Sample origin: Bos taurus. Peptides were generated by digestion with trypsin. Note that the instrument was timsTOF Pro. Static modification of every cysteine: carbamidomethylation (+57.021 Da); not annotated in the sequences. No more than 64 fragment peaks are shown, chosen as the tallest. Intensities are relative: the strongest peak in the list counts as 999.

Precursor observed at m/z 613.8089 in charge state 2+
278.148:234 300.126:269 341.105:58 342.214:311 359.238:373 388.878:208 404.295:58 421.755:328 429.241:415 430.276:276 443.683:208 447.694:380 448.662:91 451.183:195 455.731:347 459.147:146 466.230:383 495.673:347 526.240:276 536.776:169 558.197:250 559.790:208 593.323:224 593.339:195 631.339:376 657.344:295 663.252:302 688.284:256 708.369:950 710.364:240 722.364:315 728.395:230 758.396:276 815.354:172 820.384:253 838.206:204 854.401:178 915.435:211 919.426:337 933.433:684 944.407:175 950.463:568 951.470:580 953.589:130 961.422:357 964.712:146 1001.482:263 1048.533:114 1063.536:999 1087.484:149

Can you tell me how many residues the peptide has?
A total of 10 residues.

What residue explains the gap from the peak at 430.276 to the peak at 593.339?
The step is 163.063; tyrosine (Y) has residue mass 163.063 and matches it.

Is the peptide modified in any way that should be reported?
None to report.

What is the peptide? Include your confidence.
YLNQDYAALR - 99%

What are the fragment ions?
y3 at 359.238, y4 at 430.276, y5 at 593.339, y6 at 708.369, y8 at 950.463, y9 at 1063.536, y3-NH3 at 342.214, y8-NH3 at 933.433, y8 M+1 at 951.470